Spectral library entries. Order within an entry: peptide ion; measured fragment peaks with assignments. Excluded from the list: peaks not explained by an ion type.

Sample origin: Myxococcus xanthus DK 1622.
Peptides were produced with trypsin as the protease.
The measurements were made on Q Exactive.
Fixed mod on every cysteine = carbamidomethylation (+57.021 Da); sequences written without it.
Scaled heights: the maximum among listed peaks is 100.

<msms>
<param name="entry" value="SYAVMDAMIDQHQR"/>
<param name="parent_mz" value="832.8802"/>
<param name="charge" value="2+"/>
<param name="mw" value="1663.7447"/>
<mz>136.076 143.118 171.113 175.119 223.108 251.103 303.178 318.113 322.140 393.215 417.182 421.209 440.236 557.257 568.295 622.779 672.317 683.322 707.827 796.404 927.449 998.485 1113.508 1244.549 1343.625 1414.661</mz>
<rel_int>5 12 7 23 44 62 8 6 100 9 3 16 10 5 29 9 6 27 9 23 27 31 46 60 13 10</rel_int>
<ion>"imm Y" "int. AV-CO" "int. AV" "y1" "a2" "b2" "y2" "int. MDA" "b3" "a4" "int. AVMD" "b4" "y3" "y9²⁺" "y4" "y10²⁺" "y11²⁺" "y5" "y12²⁺" "y6" "y7" "y8" "y9" "y10" "y11" "y12"</ion>
</msms>
Posterior probability: 0.99

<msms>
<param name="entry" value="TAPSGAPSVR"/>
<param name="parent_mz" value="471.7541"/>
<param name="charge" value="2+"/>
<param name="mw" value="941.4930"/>
<mz>70.066 72.082 74.061 112.087 141.103 145.097 157.097 158.092 167.082 169.098 173.092 175.119 185.092 224.103 242.114 274.188 285.156 313.151 376.707 385.712 441.247 458.273 529.310 586.331 673.363 752.404 770.416</mz>
<rel_int>100 7 4 1 2 30 15 1 1 2 12 7 16 2 6 1 5 9 3 67 2 22 2 27 44 1 20</rel_int>
<ion>"imm P" "imm V" "a1" "imm R-NH3" "int. AP-CO" "a2" "int. PS-CO" "y1-NH3" "int. PS-H2O" "int. AP" "b2" "y1" "int. PS" "int. PSG-H2O" "int. PSG" "y2" "y6-NH3²⁺" "int. APSG" "y8-H2O²⁺" "y8²⁺" "y4-NH3" "y4" "y5" "y6" "y7" "y8-H2O" "y8"</ion>
</msms>
Posterior probability: 0.99

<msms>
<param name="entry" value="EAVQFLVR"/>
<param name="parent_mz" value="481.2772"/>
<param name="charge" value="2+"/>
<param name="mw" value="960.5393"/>
<mz>72.082 84.045 86.097 101.071 102.055 120.081 143.118 158.092 171.113 173.092 175.119 183.076 185.165 201.087 213.160 228.134 257.161 261.160 274.187 276.135 282.145 299.170 300.156 370.246 375.202 387.271 389.219 410.204 517.313 534.340 557.272 645.372 662.398 761.469 832.504</mz>
<rel_int>100 12 32 20 8 19 7 3 3 21 31 14 2 29 1 12 4 3 17 2 11 6 3 2 2 20 2 6 2 48 2 18 42 14 2</rel_int>
<ion>"imm V" "imm E-H2O" "imm L/I" "imm Q" "a1" "imm F" "int. AV-CO" "y1-NH3" "int. AV" "a2" "y1" "b2-H2O" "int. LV-CO" "b2" "int. LV" "int. VQ" "y2-NH3" "int. FL" "y2" "int. QF" "b3-H2O" "int. AVQ" "b3" "y3-NH3" "int. VQF" "y3" "int. QFL" "b4-H2O" "y4-NH3" "y4" "b5-H2O" "y5-NH3" "y5" "y6" "y7"</ion>
</msms>
Posterior probability: 0.99